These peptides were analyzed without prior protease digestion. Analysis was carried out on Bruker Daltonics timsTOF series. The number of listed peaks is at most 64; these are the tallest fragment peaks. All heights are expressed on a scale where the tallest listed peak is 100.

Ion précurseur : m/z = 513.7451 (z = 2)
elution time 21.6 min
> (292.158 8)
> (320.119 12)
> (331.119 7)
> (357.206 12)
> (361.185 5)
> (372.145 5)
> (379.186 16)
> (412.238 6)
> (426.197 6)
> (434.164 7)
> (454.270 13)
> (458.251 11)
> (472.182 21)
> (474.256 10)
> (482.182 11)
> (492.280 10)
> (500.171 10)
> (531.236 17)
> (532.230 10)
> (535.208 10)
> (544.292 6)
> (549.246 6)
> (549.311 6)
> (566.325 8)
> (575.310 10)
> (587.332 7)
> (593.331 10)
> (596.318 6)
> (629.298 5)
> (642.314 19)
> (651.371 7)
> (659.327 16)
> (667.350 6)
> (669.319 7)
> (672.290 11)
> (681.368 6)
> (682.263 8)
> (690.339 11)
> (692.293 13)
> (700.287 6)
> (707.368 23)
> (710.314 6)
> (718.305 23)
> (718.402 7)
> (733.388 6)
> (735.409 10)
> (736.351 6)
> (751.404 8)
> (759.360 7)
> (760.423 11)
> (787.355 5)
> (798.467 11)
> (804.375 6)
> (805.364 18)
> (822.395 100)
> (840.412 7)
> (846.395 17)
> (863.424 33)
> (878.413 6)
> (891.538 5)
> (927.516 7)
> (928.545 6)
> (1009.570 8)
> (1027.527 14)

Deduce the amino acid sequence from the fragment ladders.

The precursor m/z of 513.7451 at charge 2+ translates to a neutral mass of 1025.476 Da.

y series read C-terminus first; origin at water plus a proton (19.018):
y2 320.119: +301.101 = maybe D + W; order not shown
y3 434.164: +114.045 = N
y4 535.208: +101.044 = T
y ion 863.424: +328.216 = residues not identified by this step
Subtract the last y ion from the whole peptide (MH+): 163.06 = Y

Starting from a proton (1.007), the b series reads from the N-terminus:
b2 292.158: +291.151 = maybe K + Y; order not shown
b3 379.186: +87.028 = S
b4 492.280: +113.094 = L/I
b5 593.331: +101.051 = T
b6 707.368: +114.037 = N
b7 822.395: +115.027 = D
The whole peptide (MH+ - H2O) lies 186.08 above the last b ion, matching W

The complement of y 863.424 lies 128.09 from b 292.158: K

The match is YKSLTNDW (calculated mass 1025.482 Da). These steps cannot tell L from I.

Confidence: 0.99
Fragment annotation: 320.119 is y(2); 434.164 is y(3); 535.208 is y(4); 863.424 is y(7); 292.158 is b(2); 379.186 is b(3); 492.280 is b(4); 593.331 is b(5); 707.368 is b(6); 822.395 is b(7); 718.305 is y(6)-17; 846.395 is y(7)-17; 361.185 is b(3)-18; 474.256 is b(4)-18; 575.310 is b(5)-18; 690.339 is b(6)-17; 804.375 is b(7)-18; 805.364 is b(7)-17; 331.119 is TND internal